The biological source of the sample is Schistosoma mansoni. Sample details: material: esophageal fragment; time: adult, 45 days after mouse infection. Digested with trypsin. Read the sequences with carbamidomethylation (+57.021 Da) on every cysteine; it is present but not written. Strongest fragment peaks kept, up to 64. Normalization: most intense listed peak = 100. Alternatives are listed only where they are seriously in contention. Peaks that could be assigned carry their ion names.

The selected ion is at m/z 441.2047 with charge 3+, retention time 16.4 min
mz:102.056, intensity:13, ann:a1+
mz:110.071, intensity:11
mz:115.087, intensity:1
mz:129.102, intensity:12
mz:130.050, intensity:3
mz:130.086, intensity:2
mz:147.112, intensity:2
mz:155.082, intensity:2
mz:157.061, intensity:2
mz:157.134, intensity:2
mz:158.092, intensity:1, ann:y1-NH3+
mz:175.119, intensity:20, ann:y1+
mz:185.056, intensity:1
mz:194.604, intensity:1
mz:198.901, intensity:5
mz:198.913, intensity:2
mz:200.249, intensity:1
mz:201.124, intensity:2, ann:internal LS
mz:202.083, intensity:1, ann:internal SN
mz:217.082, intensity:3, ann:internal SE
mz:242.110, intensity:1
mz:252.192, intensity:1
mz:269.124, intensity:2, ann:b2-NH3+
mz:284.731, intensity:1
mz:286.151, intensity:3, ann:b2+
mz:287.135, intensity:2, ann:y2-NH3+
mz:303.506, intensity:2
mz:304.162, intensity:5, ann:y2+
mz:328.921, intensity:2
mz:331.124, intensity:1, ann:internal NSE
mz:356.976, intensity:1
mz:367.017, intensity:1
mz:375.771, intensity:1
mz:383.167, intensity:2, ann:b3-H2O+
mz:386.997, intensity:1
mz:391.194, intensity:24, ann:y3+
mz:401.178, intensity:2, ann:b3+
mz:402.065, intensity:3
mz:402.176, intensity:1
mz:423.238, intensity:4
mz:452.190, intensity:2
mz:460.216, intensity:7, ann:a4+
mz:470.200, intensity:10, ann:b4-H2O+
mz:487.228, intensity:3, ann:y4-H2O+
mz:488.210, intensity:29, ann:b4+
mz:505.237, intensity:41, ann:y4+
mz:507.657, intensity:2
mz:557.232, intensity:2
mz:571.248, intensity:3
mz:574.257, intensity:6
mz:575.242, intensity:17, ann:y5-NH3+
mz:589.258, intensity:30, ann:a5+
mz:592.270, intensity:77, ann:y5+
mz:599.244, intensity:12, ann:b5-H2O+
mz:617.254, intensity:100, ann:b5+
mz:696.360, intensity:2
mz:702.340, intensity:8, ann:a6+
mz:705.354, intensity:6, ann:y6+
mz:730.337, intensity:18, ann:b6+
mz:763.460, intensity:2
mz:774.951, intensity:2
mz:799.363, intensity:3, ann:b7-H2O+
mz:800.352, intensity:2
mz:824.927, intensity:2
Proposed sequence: ERDSELSNSER (firm)
Error: +1.3 ppm | Matched intensity: 83% | Backbone bonds with an ion: 9 of 10 | Source protein: Calcium-binding protein 39-like (G4VB16) | Residues: 64-74 | Species: Schistosoma mansoni | Precursor neutral mass: 1320.592 Da